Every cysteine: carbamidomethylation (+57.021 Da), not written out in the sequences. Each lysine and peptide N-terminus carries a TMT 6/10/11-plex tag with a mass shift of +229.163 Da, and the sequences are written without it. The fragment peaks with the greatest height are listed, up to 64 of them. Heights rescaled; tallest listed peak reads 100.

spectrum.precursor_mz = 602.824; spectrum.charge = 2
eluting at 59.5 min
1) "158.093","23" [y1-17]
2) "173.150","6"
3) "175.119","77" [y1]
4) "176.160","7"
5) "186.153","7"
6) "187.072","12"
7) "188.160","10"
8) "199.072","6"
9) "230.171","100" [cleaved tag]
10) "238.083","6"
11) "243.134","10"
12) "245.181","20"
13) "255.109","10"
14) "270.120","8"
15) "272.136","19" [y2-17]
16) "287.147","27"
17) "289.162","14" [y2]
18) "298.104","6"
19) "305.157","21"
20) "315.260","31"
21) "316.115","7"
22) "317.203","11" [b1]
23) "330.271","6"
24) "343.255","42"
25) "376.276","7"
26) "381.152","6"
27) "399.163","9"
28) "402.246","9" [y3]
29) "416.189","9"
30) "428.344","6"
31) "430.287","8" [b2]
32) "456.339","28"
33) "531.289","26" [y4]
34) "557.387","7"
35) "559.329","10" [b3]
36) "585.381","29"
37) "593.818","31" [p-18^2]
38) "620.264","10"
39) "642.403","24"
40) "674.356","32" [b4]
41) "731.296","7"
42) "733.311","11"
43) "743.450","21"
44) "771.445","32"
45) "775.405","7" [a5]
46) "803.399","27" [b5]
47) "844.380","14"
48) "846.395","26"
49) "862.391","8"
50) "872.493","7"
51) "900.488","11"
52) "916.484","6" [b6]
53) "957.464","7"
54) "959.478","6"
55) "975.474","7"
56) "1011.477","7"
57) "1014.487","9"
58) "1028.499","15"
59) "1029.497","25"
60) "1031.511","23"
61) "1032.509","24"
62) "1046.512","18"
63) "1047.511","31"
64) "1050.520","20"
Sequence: SIEDELNR (prob. 70%) / SLEDEINR (prob. 30%)
Precursor neutral mass: 1203.633 Da

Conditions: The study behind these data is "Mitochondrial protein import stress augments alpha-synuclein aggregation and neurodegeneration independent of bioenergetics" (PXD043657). Source species: Mus musculus. Sample conditions: material: spinal cord, Triton X-100 insoluble fraction; extract: 0.5% Triton X-100 insoluble fraction. Proteolytic enzyme: trypsin. What were the spectra measured on? Orbitrap Fusion Lumos.